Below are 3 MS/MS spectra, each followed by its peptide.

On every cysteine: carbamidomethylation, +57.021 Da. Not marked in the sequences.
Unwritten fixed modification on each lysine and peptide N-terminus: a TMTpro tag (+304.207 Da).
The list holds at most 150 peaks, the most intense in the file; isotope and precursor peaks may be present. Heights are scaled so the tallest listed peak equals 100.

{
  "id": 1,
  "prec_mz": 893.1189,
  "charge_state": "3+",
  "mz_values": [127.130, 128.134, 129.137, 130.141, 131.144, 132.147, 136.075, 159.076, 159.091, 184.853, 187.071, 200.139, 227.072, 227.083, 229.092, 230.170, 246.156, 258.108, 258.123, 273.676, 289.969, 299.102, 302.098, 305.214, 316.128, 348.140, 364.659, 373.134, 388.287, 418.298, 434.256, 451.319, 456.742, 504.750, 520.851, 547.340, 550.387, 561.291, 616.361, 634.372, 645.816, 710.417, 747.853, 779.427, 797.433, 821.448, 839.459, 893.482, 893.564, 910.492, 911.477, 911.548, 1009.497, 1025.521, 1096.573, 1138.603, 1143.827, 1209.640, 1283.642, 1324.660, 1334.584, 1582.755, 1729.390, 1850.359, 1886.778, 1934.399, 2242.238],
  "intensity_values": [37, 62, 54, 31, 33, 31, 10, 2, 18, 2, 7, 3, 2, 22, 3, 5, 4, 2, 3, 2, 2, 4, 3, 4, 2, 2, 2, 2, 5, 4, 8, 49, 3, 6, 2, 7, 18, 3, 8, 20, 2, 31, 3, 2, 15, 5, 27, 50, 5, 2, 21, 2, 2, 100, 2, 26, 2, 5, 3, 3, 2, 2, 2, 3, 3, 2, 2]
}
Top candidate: ELSYNNIADADAAWECVK (prob. 0.95)
Explained peaks: y1+ 451.319, y2+ 550.387, y3+ 710.417, y4+ 839.459, y6+ 1096.573, b1+ 434.256, b2+ 547.340, b3+ 634.372, b4+ 797.433, b5+ 911.477, b6+ 1025.521, b7+ 1138.603, b8+ 1209.640, b9+ 1324.660, y4-H2O+ 821.448, b3-H2O+ 616.361, b4-H2O+ 779.427, int AD-CO 159.076, int AD 187.071, int NN 229.092, int ADA 258.108, int AW 258.123, int DAD 302.098, int WE 316.128, int ADAD 373.134, Y immonium 136.075, W immonium 159.091, tag ion 305.214, reporter ion 127.130, reporter ion 128.134, reporter ion 129.137, reporter ion 130.141, reporter ion 131.144, reporter ion 132.147

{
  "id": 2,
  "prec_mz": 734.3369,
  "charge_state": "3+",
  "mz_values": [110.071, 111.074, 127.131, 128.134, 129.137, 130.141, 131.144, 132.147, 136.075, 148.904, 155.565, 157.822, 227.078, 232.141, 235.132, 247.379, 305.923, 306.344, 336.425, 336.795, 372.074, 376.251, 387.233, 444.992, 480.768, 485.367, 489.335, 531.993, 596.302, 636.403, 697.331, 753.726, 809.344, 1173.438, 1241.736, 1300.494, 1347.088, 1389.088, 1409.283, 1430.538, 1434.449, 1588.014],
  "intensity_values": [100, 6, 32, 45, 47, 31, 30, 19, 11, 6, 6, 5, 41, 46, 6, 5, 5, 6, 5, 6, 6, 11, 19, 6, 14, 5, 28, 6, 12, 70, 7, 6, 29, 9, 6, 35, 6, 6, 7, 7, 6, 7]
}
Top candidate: AIFHEGACSDTMETDGR (prob. 0.90)
Explained peaks: y2+ 232.141, y7+ 809.344, b1+ 376.251, b2+ 489.335, b3+ 636.403, b4++ 387.233, H immonium 110.071, reporter ion 127.131, reporter ion 128.134, reporter ion 129.137, reporter ion 130.141, reporter ion 131.144, reporter ion 132.147, H immonium isotope 111.074

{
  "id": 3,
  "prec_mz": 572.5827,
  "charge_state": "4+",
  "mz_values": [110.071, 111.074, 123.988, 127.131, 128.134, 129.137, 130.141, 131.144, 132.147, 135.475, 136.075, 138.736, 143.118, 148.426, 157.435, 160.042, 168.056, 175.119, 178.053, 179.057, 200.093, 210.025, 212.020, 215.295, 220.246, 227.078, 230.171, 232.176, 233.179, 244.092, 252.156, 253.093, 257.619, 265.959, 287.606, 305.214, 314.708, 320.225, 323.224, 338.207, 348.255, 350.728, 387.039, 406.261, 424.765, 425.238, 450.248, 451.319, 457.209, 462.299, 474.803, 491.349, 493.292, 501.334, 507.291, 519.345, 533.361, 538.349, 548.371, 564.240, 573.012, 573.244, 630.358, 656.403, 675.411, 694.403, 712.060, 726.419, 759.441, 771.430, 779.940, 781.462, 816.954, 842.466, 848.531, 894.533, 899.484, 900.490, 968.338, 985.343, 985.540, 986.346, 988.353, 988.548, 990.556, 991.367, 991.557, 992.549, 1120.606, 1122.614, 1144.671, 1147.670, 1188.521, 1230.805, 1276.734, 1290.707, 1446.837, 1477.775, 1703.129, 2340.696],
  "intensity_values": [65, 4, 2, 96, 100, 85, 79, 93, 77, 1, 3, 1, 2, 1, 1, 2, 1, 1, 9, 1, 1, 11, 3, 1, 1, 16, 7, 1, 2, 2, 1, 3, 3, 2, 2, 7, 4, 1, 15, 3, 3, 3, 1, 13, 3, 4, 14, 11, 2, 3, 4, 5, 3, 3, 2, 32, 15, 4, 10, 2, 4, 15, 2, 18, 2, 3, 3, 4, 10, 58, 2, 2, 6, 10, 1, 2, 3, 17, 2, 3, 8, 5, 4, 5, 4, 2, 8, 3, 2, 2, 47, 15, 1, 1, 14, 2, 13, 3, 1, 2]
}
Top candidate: TLHDAGIQAEVSGRPK (prob. 0.99)
Explained peaks: y1+ 451.319, y2+ 548.371, y5+ 848.531, y5++ 424.765, y8+ 1147.670, b1+ 406.261, b2+ 519.345, b3+ 656.403, b4+ 771.430, b5+ 842.466, b6+ 899.484, b6++ 450.248, b2-H2O+ 501.334, b8-H2O+ 1122.614, a2+ 491.349, int DAG 244.092, int HD 253.093, H immonium 110.071, tag ion 305.214, reporter ion 127.131, reporter ion 128.134, reporter ion 129.137, reporter ion 130.141, reporter ion 131.144, reporter ion 132.147, H immonium isotope 111.074

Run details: The digesting enzyme was trypsin. Measured on Orbitrap Exploris 480. Where isotope peaks gave a fragment's charge, it was converted to its singly charged m/z.